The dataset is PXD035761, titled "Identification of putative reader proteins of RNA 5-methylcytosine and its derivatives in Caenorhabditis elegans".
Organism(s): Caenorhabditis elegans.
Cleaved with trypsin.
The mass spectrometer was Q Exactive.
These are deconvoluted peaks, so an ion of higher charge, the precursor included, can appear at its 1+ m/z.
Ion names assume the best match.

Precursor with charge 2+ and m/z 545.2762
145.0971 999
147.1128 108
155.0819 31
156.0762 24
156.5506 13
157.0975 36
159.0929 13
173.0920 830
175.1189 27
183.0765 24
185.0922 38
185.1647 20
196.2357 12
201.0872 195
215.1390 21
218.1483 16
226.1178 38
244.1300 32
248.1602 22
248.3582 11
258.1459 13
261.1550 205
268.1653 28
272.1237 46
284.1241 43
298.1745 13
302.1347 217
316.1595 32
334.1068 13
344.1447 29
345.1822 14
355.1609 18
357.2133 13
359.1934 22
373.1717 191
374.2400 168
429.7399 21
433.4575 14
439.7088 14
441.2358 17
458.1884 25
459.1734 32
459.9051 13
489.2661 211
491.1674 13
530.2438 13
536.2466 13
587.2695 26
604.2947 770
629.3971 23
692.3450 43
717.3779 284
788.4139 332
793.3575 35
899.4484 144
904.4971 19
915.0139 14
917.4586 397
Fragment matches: 147.11 = y1 +K, 261.16 = y2 +N, 374.24 = y3 +L, 489.27 = y4 +D, 604.29 = y5 +N(deam), 717.38 = y6 +I, 359.19 = y6++, 788.41 = y7 +A, 917.46 = y8 +E, 173.09 = b2 +TA, 302.13 = b3 +E, 373.17 = b4 +A, 244.13 = y2-NH3, 357.21 = y3-NH3, 587.27 = y5-NH3, 899.45 = y8-H2O, 155.08 = b2-H2O, 284.12 = b3-H2O, 355.16 = b4-H2O, 145.10 = a2, 183.08 = AE-H2O internal, 201.09 = AE internal, 272.12 = AEA internal, 344.14 = IN(deam)D internal, 458.19 = N(deam)DLN internal
Candidate peptides:
1) TAEAIN(deam)DLNK [99%]
Mods: deamidation on N6
Molecular formula: C45H76N12O19
Theoretical neutral mass: 1088.5350 Da
Precursor mass error: +2.6 ppm
Share of listed intensity explained: 89%
Bond coverage: 8 of 9
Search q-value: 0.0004
Protein match: Acetyl-CoA carboxylase (pod-2, H2L0M0)
Organism: Caenorhabditis elegans
Observed mass: 1088.538 Da